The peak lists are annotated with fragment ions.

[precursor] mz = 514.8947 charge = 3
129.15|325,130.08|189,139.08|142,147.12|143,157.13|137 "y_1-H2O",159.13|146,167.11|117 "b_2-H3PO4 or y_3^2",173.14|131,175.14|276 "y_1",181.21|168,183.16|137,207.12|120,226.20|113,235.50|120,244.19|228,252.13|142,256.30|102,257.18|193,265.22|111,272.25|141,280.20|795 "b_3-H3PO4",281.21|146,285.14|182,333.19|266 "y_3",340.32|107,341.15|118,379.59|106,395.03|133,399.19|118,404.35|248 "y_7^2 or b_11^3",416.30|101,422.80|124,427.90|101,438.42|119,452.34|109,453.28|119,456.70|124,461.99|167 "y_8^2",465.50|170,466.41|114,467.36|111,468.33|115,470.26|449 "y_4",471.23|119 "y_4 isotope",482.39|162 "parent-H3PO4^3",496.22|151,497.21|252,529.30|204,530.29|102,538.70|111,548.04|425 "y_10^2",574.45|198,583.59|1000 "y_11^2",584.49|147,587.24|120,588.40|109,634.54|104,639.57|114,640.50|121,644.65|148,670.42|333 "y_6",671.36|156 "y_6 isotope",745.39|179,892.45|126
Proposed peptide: S(ph)PLAGDDHSIHSAR (high, 99%)
Molecular formula: C60H96N21O25P
Calculated mass: 1541.6624 Da
Matched intensity: 40%
Protein match: Phosphatidylinositol polyphosphate 5-phosphatase type IV (Inpp5e, Q9JII1)
Species: Mus musculus
Observed mass: 1541.662 Da

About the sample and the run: The biological material was derived from Mus musculus. The experiment used Orbitrap Fusion Lumos as its mass spectrometer. The fragment scans are low resolution (about ±0.5 m/z).